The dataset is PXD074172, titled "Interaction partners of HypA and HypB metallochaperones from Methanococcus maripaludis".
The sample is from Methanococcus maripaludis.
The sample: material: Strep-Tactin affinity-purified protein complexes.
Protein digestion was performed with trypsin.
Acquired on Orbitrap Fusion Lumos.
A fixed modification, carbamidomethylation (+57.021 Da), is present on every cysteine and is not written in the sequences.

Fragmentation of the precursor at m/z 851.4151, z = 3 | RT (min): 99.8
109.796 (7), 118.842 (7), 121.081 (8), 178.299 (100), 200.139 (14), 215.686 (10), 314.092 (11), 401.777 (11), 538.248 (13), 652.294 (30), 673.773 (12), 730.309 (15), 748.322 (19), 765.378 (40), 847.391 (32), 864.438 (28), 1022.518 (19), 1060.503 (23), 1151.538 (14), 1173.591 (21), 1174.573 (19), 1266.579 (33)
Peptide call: M[Oxidation]DGVESIVVNLLDESAVINFDEK
How sure: 0.99
Not ruled out: none found
Molecular formula: C110H178N26O41S; Theoretical neutral mass: 2551.2364 Da; Mass error: -5.0 ppm; Bond coverage: 11 of 22
Peak identities:
538.248: y4
652.294: y5
730.309: b7-H2O
748.322: b7
765.378: y6
847.391: b8
864.438: y7
1022.518: y9
1060.503: b10
1151.538: y10
1173.591: b11
1266.579: y11